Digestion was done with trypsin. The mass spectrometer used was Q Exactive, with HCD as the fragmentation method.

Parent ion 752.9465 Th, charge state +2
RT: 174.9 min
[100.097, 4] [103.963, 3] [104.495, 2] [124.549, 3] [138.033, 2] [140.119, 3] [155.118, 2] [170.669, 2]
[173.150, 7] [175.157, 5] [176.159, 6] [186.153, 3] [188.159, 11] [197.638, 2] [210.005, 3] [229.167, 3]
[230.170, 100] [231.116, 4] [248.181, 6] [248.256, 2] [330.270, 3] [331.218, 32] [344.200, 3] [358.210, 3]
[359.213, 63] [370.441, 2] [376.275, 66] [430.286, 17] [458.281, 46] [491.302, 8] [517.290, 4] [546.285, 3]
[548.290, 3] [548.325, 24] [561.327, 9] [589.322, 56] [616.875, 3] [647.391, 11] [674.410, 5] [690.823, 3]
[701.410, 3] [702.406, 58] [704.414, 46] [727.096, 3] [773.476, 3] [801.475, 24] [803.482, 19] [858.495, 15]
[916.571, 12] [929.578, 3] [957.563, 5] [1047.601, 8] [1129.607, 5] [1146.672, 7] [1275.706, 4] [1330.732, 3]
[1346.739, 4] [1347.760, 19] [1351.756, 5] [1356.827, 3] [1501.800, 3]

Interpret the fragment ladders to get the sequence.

The neutral mass is 1503.878 Da for the 2+ precursor at m/z 752.9465.

y ions: C-terminus first, starting mass water plus a proton (19.018):
y1 376.275: +357.257 = K(+229.16)
y2 491.302: +115.027 = D
y3 548.325: +57.023 = G
y4 647.391: +99.066 = V
y5 704.414: +57.023 = G
y6 803.482: +99.068 = V
y7 916.571: +113.089 = L/I
y8 1047.601: +131.030 = M
y9 1146.672: +99.071 = V
Delta mass, final y ion to intact peptide (MH+): 358.21 = E with the terminal +229.16

b ladder as read from the N-terminus, with a proton (1.007) as the base:
b1 359.213: +358.206 = E with the terminal +229.16
b2 458.281: +99.068 = V
b3 589.322: +131.041 = M
b4 702.406: +113.084 = L/I
b5 801.475: +99.069 = V
b6 858.495: +57.020 = G
b7 957.563: +99.068 = V
b9 1129.607: +172.044 = maybe D + G; order not shown
MH+ less water exceeds the last b ion by 357.27, corresponding to K(+229.16)

Peptide match (tmt)-EVMLVGVGDK(tmt); calc. mass 1503.874 Da. Telling L from I takes more than these masses.

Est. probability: 0.99
Peak annotations: {"376.275": "y1", "491.302": "y2", "548.325": "y3", "647.391": "y4", "704.414": "y5", "803.482": "y6", "916.571": "y7", "1047.601": "y8", "1146.672": "y9", "359.213": "b1", "458.281": "b2", "589.322": "b3", "702.406": "b4", "801.475": "b5", "858.495": "b6", "957.563": "b7", "1129.607": "b9", "344.200": "y5-NH3 2+", "331.218": "a1", "430.286": "a2", "561.327": "a3", "674.410": "a4", "773.476": "a5", "231.116": "int VM", "230.170": "cleaved tag"}